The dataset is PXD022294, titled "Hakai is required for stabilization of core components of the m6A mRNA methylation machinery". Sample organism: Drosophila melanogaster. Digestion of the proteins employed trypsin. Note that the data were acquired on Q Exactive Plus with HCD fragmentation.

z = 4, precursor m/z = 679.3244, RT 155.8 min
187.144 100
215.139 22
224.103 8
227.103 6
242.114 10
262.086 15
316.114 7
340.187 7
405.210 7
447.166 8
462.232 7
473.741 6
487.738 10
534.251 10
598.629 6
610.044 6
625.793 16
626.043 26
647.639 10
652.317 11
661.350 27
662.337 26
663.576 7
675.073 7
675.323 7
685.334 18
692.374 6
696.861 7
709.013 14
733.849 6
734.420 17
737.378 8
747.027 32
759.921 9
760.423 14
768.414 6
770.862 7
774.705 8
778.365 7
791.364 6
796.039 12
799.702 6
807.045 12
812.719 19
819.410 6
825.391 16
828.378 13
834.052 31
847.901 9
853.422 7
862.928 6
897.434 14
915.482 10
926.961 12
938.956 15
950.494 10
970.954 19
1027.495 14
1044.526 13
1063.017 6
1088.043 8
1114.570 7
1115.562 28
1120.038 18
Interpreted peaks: 405.210 is y(3) +TER; 534.251 is y(4) +E; 462.232 is y(7)^2+ +NFK; 733.849 is y(11)^2+; 791.364 is y(12)^2+ +D; 847.901 is y(13)^2+ +L; 897.434 is y(14)^2+ +V; 598.629 is y(14)^3+; 970.954 is y(15)^2+ +M[+15.9949]; 647.639 is y(15)^3+; 1027.495 is y(16)^2+ +I; 685.334 is y(16)^3+; 1063.017 is y(17)^2+ +A; 709.013 is y(17)^3+; 1120.038 is y(18)^2+ +N; 747.027 is y(18)^3+; 796.039 is y(19)^3+ +M[+15.9949]; 834.052 is y(20)^3+ +N; 625.793 is y(20)^4+; 215.139 is b(2) +TL; 938.956 is y(15)-64^2+; 1088.043 is y(18)-64^2+; 1115.562 is b(10)-18; 187.144 is a(2); 675.073 is parent-17^4+; 262.086 is NM[+15.9949] internal; 447.166 is NM[+15.9949]NA internal; 626.043 is y(20)^4+ M+1; 675.323 is parent-17^4+ M+1
Rank 1: TLNM[+15.9949]NAIM[+15.9949]VLDREEENFKETER
Est. probability: 0.99
Other contenders: nothing close
Chemical formula: C112H184N32O42S2
Calculated mass: 2713.2687 Da
Precursor error: -0.1 ppm
Share of listed intensity explained: 58%
Precursor neutral mass: 2713.268 Da